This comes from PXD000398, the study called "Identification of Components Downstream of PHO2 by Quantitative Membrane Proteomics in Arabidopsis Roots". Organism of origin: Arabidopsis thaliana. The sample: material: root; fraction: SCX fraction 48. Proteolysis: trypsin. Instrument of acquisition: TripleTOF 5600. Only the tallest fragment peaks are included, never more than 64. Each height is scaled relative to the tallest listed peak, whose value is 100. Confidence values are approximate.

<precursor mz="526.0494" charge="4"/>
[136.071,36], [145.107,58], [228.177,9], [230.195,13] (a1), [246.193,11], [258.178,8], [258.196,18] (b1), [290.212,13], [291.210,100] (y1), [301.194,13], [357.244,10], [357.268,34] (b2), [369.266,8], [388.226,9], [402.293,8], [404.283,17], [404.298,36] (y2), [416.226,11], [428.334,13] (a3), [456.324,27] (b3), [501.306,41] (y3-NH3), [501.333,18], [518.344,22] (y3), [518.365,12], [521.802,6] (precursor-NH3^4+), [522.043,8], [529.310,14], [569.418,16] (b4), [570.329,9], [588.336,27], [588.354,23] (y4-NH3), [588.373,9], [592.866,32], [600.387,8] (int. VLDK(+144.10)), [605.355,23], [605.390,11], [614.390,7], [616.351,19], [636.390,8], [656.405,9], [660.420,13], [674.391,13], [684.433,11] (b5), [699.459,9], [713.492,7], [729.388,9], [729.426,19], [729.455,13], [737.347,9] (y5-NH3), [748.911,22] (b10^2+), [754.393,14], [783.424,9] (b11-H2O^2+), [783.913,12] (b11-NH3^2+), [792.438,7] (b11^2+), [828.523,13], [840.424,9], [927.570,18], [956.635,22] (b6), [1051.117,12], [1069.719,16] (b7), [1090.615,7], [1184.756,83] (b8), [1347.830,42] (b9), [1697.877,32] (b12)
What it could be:
#1 (+144.10)-IVVLDK(+144.10)LDYC(+45.99)SNLK(+144.10) - firm
Modified residues: an iTRAQ 4-plex tag on the N-terminus, an iTRAQ 4-plex tag on K6, methylthio (MMTS) blocking on C10 and an iTRAQ 4-plex tag on K14
Calculated mass: 2100.1688 Da
Precursor mass error: -0.2 ppm
Cleavages seen: 13 of 13
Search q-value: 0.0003